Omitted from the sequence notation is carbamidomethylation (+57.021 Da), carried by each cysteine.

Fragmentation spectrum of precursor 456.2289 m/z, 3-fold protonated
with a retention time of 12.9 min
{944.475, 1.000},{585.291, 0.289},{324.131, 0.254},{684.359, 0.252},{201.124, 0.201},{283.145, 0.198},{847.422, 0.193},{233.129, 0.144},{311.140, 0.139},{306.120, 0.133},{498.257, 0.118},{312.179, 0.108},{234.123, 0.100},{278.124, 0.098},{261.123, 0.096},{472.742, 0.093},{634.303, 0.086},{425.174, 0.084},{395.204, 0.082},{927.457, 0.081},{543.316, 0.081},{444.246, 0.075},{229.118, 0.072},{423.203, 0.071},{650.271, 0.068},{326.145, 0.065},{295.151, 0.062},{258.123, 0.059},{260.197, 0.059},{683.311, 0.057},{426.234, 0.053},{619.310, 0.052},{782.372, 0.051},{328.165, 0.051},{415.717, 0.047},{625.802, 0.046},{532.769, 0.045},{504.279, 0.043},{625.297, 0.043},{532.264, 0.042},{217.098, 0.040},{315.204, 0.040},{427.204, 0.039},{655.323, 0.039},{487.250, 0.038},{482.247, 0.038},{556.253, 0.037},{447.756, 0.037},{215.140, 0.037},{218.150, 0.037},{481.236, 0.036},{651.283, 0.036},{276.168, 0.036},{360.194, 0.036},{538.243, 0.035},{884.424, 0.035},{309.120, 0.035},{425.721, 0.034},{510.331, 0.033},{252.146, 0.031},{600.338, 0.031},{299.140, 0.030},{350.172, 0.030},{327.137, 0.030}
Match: VEGHPYVSWHR - 99%
Modifications: none | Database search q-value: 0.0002 | Source protein: Possible lysine-specific histone demethylase 1-like (LOC113513793, A0ABM3MA76) | Position in protein: 212-222 | Organism: Galleria mellonella | Neutral mass: 1365.665 Da | Order taken from the database: G3-H4, H10-R11
What each peak is: 201.124 a2; 229.118 b2; 233.129 int. PY-CO; 261.123 int. PY; 295.151 y2-NH3; 306.120 int. EGH-H2O; 312.179 y2; 324.131 int. EGH; 350.172 int. YVS; 360.194 int. PYV; 395.204 a4; 423.203 b4; 472.742 y7²⁺; 481.236 y3-NH3; 498.257 y3; 532.264 y8-H2O²⁺; 532.769 y8-H2O²⁺ M+1; 585.291 y4; 625.297 y10-H2O²⁺; 625.802 y10-H2O²⁺ M+1; 634.303 y10²⁺; 655.323 a6; 683.311 b6; 684.359 y5; 847.422 y6; 927.457 y7-NH3; 944.475 y7

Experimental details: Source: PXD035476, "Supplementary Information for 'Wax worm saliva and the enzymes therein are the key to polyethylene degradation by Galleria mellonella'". Source species: Galleria mellonella. The sample: material: saliva; time: larva; medium: beeswax. The protease here was trypsin. Acquisition was done on Q Exactive HF.